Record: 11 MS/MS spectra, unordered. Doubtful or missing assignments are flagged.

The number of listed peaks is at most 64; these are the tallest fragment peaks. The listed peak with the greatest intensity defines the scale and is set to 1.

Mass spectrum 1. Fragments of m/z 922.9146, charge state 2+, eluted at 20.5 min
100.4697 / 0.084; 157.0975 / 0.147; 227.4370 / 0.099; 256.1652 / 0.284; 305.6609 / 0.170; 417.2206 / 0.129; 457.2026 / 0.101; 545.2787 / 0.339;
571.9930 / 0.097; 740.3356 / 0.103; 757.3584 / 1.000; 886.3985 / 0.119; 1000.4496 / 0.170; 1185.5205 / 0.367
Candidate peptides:
* (carb)-LVAGEM(ox)GQNEPDQGGQR, 0.85
PTMs: carbamylation on the N-terminus and oxidation on M6
Elemental formula: C72H117N25O30S
Calculated mass: 1843.8119 Da
Annotated peaks: 757.3584 -> y7; 1185.5205 -> b11; 545.2787 -> y5; 256.1652 -> b2; 1000.4496 -> y9; 157.0975 -> b1; 417.2206 -> y4; 886.3985 -> y8; 740.3356 -> y7-NH3

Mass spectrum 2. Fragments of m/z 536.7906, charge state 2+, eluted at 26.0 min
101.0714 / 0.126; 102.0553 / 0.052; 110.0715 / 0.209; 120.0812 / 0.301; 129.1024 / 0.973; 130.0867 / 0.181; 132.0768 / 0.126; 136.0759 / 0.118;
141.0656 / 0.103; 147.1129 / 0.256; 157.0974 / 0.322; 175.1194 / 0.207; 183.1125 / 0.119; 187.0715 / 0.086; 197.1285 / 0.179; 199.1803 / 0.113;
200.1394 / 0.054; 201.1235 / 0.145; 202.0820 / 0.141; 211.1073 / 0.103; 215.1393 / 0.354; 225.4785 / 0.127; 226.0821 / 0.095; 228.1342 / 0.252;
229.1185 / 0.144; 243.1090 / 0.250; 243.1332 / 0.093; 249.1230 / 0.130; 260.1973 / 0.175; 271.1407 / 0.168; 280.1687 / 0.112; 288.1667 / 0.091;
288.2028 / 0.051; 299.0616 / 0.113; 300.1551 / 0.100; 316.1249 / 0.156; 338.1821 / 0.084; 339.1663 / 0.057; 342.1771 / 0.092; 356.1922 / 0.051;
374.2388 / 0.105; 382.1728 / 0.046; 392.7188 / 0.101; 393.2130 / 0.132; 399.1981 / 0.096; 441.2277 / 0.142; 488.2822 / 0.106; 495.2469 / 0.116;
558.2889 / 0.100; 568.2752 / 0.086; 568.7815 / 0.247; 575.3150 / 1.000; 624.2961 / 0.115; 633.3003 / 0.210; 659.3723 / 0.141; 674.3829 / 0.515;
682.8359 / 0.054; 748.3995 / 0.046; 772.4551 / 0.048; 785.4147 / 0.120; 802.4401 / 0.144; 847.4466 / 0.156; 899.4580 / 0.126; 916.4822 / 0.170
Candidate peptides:
* (carb)-LNQVSNNIK, 0.85
PTMs: carbamylation on the N-terminus
Elemental formula: C44H77N15O16
Calculated mass: 1071.5673 Da
Annotated peaks: 575.3150 -> y5; 129.1024 -> a1; 674.3829 -> y6; 157.0974 -> b1; 147.1129 -> y1; 228.1342 -> int. QV; 243.1090 -> int. NQ; 130.0867 -> y1-NH3; 260.1973 -> y2; 916.4822 -> y8; 271.1407 -> b2; 316.1249 -> int. SNN; 802.4401 -> y7; 202.0820 -> int. SN; 393.2130 -> y7-NH3²⁺; 101.0714 -> imm(Q); 899.4580 -> y8-NH3; 785.4147 -> y7-NH3; 488.2822 -> y4; 374.2388 -> y3; 392.7188 -> y7-H2O²⁺; 558.2889 -> y5-NH3; 399.1981 -> b3; 342.1771 -> int. NQV; 568.2752 -> b5-NH3; 200.1394 -> int. QV-CO; 382.1728 -> b3-NH3

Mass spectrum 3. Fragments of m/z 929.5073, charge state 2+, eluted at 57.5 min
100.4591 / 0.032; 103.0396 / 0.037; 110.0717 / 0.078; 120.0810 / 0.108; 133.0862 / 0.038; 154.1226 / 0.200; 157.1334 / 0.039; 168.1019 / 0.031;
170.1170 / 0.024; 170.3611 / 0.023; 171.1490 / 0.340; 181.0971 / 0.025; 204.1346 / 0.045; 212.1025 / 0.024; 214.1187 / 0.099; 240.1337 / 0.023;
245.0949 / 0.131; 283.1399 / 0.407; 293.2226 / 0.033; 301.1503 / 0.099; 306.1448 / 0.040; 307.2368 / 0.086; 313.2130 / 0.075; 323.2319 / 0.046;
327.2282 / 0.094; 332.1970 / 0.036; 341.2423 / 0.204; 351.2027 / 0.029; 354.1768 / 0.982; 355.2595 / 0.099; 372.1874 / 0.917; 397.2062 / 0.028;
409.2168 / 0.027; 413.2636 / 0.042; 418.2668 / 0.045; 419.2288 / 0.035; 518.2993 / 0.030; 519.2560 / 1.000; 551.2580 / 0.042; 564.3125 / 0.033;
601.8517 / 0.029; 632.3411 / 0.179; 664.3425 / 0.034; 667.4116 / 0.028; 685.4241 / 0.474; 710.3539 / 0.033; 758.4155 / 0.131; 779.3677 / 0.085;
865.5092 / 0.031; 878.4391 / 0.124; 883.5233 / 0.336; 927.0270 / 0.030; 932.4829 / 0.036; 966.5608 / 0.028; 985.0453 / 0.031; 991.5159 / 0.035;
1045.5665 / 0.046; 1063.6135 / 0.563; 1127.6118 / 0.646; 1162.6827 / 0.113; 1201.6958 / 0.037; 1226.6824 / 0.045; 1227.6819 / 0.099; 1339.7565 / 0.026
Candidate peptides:
* (carb)-GISAFLVPM(ox)PTPGLTLGK, 0.90
PTMs: carbamylation on the N-terminus and oxidation on M9
Elemental formula: C85H140N20O24S
Calculated mass: 1857.0070 Da
Annotated peaks: 519.2560 -> b5; 354.1768 -> b4-H2O; 372.1874 -> b4; 1127.6118 -> y11; 1063.6135 -> y11-CH4SO; 685.4241 -> y7; 283.1399 -> b3-H2O; 883.5233 -> y9; 632.3411 -> b6; 245.0949 -> int. PM(ox); 1162.6827 -> y12-CH4SO; 120.0810 -> imm(F); 301.1503 -> b3; 214.1187 -> b2; 418.2668 -> y4; 1226.6824 -> y12; 204.1346 -> y2; 306.1448 -> int. SAF; 332.1970 -> int. AFL; 419.2288 -> int. ISAF; 564.3125 -> y11²⁺; 865.5092 -> y9-H2O; 966.5608 -> y10-CH4SO; 667.4116 -> y7-H2O; 1339.7565 -> y13

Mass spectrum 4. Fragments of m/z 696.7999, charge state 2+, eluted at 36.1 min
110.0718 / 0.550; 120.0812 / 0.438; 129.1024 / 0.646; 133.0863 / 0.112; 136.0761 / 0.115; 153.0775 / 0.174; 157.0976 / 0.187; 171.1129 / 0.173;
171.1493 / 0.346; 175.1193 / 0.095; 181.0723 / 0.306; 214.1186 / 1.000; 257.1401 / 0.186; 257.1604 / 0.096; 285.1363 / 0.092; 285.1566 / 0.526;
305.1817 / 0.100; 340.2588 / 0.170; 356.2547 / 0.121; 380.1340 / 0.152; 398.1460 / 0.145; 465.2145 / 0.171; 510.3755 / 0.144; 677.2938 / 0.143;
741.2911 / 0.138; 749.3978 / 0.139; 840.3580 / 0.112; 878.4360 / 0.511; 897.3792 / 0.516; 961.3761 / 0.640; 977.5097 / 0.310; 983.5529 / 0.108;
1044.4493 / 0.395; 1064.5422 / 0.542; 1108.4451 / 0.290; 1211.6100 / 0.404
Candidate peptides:
* (carb)-IGAFGYM(ox)EC(cam)SAK, 0.85
PTMs: carbamylation on the N-terminus, oxidation on M7 and carbamidomethylation on C9
Elemental formula: C59H89N15O20S2
Calculated mass: 1391.5850 Da
Annotated peaks: 214.1186 -> b2; 129.1024 -> a1; 961.3761 -> y8; 285.1566 -> b3; 897.3792 -> y8-CH4SO; 120.0812 -> imm(F); 1044.4493 -> y9-CH4SO; 1108.4451 -> y9; 157.0976 -> b1; 465.2145 -> y4; 677.2938 -> y6-CH4SO; 741.2911 -> y6; 136.0761 -> imm(Y); 840.3580 -> y7-CH4SO; 305.1817 -> y3; 257.1604 -> a3

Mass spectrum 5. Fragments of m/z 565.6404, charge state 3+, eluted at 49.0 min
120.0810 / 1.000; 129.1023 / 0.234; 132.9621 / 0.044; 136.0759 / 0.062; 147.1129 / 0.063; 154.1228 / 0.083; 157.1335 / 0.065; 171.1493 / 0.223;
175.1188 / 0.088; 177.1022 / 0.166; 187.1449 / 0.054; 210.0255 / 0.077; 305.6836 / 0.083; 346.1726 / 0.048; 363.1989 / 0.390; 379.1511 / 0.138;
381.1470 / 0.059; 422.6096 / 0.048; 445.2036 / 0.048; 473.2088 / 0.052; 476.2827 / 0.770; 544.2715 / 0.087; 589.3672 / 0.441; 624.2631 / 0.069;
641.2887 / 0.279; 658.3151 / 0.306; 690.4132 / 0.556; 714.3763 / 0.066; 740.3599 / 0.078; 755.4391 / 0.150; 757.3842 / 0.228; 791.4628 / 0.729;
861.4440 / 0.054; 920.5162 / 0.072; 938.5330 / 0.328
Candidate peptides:
* (carb)-KGTDVNVFTTILTSR, 0.40
Annotated peaks: 120.0810 -> imm(F); 476.2827 -> y4; 791.4628 -> y7; 690.4132 -> y6; 589.3672 -> y5; 363.1989 -> y3; 938.5330 -> y8; 658.3151 -> b6; 641.2887 -> b6-NH3; 757.3842 -> b7; 175.1188 -> y1; 544.2715 -> b5; 740.3599 -> b7-NH3; 920.5162 -> y8-H2O; 346.1726 -> y3-NH3; 445.2036 -> b4

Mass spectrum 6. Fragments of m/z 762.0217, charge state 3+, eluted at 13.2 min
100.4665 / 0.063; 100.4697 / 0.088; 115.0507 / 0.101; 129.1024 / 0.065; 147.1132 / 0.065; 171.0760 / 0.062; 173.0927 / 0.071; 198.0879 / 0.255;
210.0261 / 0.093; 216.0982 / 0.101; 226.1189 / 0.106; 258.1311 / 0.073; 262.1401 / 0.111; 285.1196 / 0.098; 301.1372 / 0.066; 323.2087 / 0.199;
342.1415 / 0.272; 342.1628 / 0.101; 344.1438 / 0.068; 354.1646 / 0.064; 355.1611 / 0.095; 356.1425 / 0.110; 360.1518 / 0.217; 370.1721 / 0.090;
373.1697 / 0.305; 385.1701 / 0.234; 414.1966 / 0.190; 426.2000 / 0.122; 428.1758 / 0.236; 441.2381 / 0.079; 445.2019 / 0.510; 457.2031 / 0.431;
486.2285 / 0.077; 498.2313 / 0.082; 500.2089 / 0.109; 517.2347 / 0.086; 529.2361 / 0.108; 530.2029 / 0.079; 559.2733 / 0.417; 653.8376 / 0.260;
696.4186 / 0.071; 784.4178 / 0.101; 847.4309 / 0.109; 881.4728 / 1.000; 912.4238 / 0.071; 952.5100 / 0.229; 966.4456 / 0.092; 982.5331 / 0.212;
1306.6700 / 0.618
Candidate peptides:
* (carb)-ATSGAC(cam)TASQPQEAPPKPAEDK, 0.90
PTMs: carbamylation on the N-terminus and carbamidomethylation on C6
Elemental formula: C93H150N28O37S
Calculated mass: 2283.0437 Da
Annotated peaks: 881.4728 -> y8; 1306.6700 -> y12; 559.2733 -> y5; 373.1697 -> y3-H2O; 342.1415 -> b4-H2O; 653.8376 -> y12²⁺; 198.0879 -> b2-H2O; 952.5100 -> y9; 360.1518 -> b4; 323.2087 -> int. PPK; 426.2000 -> int. PQEA; 262.1401 -> y2; 847.4309 -> y16²⁺; 226.1189 -> int. QP; 784.4178 -> y7; 216.0982 -> b2; 115.0507 -> b1; 285.1196 -> b3-H2O; 355.1611 -> int. PQE; 441.2381 -> y8²⁺; 173.0927 -> int. TA; 129.1024 -> y1-H2O; 147.1132 -> y1

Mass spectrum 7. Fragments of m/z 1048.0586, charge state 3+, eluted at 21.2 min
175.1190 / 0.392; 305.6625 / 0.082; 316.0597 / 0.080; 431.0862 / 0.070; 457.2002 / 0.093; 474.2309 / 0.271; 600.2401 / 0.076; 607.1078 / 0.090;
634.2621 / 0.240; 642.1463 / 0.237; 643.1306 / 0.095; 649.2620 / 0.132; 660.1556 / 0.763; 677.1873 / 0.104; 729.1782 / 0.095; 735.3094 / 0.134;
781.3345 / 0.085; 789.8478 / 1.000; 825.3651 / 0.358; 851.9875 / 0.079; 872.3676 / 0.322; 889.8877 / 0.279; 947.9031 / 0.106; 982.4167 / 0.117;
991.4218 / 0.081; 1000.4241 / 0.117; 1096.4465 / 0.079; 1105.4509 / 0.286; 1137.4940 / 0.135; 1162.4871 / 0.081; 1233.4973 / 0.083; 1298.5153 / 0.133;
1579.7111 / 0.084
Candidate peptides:
* C(pyrocam)DGDNDC(cam)LDNSDEAPALC(cam)HQHTC(cam)PSDR, 0.70
Annotated peaks: 789.8478 -> y13²⁺; 660.1556 -> b6; 175.1190 -> y1; 825.3651 -> y14²⁺; 872.3676 -> y7; 1105.4509 -> y19²⁺; 889.8877 -> y15²⁺; 474.2309 -> y4; 634.2621 -> y5; 642.1463 -> b6-H2O; 1137.4940 -> y9; 735.3094 -> y6; 649.2620 -> y10²⁺; 982.4167 -> y8-H2O; 1000.4241 -> y8; 643.1306 -> b6-NH3; 457.2002 -> y4-NH3; 781.3345 -> y13-NH3²⁺; 1233.4973 -> y21-NH3²⁺; 316.0597 -> b3; 1096.4465 -> y19-H2O²⁺; 431.0862 -> b4

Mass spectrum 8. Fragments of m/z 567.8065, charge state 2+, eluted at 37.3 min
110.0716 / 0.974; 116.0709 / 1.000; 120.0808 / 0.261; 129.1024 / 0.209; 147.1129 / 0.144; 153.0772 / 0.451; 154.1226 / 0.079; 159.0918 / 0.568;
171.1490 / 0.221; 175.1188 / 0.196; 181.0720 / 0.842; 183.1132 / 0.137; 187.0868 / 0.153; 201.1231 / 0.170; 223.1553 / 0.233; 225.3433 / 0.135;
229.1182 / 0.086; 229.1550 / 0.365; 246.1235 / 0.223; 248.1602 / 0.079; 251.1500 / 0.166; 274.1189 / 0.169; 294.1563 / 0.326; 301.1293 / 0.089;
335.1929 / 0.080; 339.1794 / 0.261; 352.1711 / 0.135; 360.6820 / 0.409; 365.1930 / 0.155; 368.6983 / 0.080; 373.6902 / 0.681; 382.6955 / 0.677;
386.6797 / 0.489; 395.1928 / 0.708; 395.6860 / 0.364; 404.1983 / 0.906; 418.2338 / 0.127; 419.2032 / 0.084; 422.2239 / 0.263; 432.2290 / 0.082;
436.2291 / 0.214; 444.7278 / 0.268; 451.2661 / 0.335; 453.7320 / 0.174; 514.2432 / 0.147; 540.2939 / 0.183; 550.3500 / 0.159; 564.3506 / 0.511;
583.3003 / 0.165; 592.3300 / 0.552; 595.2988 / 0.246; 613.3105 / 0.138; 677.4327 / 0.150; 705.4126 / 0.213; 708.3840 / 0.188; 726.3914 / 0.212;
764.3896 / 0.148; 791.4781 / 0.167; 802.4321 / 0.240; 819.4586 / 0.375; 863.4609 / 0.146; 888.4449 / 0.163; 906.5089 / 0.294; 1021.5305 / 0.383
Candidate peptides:
* (carb)-HIAAFHSVLP, 0.85
PTMs: carbamylation on the N-terminus
Elemental formula: C53H79N15O13
Calculated mass: 1133.5982 Da
Annotated peaks: 116.0709 -> y1; 110.0716 -> imm(H); 404.1983 -> b7²⁺; 181.0720 -> b1; 395.1928 -> b7-H2O²⁺; 153.0772 -> a1; 360.6820 -> b6²⁺; 229.1550 -> y2; 294.1563 -> b2; 444.7278 -> b8-H2O²⁺; 120.0808 -> imm(F); 436.2291 -> b4; 453.7320 -> b8²⁺; 583.3003 -> b5; 888.4449 -> b8-H2O; 365.1930 -> b3

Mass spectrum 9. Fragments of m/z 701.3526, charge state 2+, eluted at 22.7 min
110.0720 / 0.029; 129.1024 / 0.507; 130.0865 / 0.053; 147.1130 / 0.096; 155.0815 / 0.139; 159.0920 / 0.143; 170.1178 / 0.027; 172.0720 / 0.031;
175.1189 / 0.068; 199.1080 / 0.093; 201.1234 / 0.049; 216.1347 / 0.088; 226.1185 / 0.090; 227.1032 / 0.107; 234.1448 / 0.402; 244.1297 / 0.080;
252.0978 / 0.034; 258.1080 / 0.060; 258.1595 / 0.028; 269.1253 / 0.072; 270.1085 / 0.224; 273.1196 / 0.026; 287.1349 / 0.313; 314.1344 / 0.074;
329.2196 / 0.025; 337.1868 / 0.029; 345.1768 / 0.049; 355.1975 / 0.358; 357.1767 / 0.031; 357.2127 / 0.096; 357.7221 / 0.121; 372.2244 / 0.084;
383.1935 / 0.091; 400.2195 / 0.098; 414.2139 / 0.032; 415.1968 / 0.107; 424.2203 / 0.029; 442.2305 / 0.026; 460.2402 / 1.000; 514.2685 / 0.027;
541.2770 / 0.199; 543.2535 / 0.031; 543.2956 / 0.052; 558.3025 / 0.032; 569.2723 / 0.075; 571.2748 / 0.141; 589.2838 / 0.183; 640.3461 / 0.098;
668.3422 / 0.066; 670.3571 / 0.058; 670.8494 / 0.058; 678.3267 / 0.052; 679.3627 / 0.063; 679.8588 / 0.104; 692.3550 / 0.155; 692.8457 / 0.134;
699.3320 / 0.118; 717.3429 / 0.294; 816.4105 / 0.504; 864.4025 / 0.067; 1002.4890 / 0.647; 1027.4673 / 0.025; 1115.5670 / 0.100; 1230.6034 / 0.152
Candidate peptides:
* (carb)-KDIWVQEPESK, 0.90
PTMs: carbamylation on the N-terminus
Elemental formula: C62H96N16O21
Calculated mass: 1400.6936 Da
Annotated peaks: 460.2402 -> y4; 1002.4890 -> y8; 129.1024 -> y1-H2O; 816.4105 -> y7; 234.1448 -> y2; 287.1349 -> b2; 717.3429 -> y6; 270.1085 -> b2-NH3; 589.2838 -> y5; 692.3550 -> p-H2O²⁺; 1230.6034 -> y10; 159.0920 -> imm(W); 571.2748 -> y5-H2O; 692.8457 -> p-NH3²⁺; 699.3320 -> y6-H2O; 415.1968 -> int. DIW; 227.1032 -> int. EP; 1115.5670 -> y9; 400.2195 -> b3; 147.1130 -> y1; 199.1080 -> int. EP-CO; 383.1935 -> b3-NH3; 216.1347 -> y2-H2O; 372.2244 -> a3; 569.2723 -> b4-NH3; 314.1344 -> int. PES; 269.1253 -> b2-H2O; 668.3422 -> b5-NH3; 258.1080 -> int. QE; 130.0865 -> y1-NH3; 345.1768 -> y3-H2O; 414.2139 -> int. WVQ; 357.1767 -> int. VQE; 543.2535 -> int. WVQE; 514.2685 -> int. DIWV; 442.2305 -> y4-H2O

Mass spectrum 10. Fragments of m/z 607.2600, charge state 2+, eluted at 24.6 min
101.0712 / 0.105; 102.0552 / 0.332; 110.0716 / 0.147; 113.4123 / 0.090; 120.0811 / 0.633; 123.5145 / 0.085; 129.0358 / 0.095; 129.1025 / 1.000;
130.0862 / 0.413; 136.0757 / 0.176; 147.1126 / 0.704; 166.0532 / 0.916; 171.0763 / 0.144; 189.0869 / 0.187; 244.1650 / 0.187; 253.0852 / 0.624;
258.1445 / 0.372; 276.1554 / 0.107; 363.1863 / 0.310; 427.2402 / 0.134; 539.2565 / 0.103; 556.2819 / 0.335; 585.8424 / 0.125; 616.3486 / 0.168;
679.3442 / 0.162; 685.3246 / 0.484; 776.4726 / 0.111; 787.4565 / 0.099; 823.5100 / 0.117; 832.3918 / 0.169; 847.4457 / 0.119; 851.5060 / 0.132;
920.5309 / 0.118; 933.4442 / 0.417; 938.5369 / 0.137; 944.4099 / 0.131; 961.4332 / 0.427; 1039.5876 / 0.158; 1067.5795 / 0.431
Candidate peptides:
* (carb)-QRIDEFESM(ox), 0.75
Annotated peaks: 166.0532 -> y1; 120.0811 -> imm(F); 253.0852 -> y2; 685.3246 -> b5; 961.4332 -> b7; 933.4442 -> a7; 556.2819 -> b4; 102.0552 -> imm(E); 189.0869 -> y2-CH4SO; 832.3918 -> b6; 944.4099 -> b7-NH3; 101.0712 -> imm(Q); 539.2565 -> b4-NH3

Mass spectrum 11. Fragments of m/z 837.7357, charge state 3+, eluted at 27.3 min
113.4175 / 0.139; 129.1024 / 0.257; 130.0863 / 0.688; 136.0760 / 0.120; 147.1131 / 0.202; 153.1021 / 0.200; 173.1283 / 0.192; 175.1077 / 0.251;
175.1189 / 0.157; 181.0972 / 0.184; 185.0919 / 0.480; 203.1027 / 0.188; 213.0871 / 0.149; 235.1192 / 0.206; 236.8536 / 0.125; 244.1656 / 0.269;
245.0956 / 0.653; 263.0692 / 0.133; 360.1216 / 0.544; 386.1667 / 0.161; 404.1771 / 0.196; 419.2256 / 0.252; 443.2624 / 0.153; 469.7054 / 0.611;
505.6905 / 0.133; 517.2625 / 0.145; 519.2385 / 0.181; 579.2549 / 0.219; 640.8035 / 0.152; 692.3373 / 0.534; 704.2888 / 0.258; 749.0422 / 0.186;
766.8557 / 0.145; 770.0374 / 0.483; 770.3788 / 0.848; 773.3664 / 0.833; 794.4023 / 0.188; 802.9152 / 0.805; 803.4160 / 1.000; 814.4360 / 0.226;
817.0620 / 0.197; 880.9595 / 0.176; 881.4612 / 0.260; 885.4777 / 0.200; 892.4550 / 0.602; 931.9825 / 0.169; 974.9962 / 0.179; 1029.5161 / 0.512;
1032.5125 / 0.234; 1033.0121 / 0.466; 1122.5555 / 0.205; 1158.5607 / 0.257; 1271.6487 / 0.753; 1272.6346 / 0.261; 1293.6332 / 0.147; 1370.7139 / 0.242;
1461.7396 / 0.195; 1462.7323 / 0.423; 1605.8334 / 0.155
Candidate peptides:
* TTPM(ox)DSTGVPHVLEHTVLC(cam)GSQK as its M+1 isotope, 0.98
PTMs: oxidation on M4 and carbamidomethylation on C19
Elemental formula: C105H172N30O37S2
Calculated mass: 2509.1941 Da
Annotated peaks: 803.4160 -> y14²⁺ 13C; 770.3788 -> y21³⁺ 13C; 802.9152 -> y14²⁺; 1271.6487 -> y11; 130.0863 -> y1-NH3; 892.4550 -> y8; 360.1216 -> int. PM(ox)D; 692.3373 -> y6; 1029.5161 -> y9; 770.0374 -> y21³⁺; 185.0919 -> b2-H2O; 1033.0121 -> y19²⁺ 13C; 881.4612 -> y16²⁺ 13C; 1158.5607 -> y10; 129.1024 -> y1-H2O; 419.2256 -> y4; 175.1077 -> a2; 1370.7139 -> y12; 1032.5125 -> y19²⁺; 579.2549 -> y5; 147.1131 -> y1; 203.1027 -> b2; 794.4023 -> y14-NH3²⁺; 974.9962 -> y18²⁺; 880.9595 -> y16²⁺

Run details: The origin of the sample is Mus musculus. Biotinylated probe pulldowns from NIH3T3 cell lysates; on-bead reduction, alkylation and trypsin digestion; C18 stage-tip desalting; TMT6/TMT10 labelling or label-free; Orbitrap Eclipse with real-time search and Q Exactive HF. The sample: strain: NIH3T3; material: cell lysate; extract: biotinylated 20(S)-hydroxycholesterol probe pulldown. Digest: trypsin. Which fragmentation method? HCD.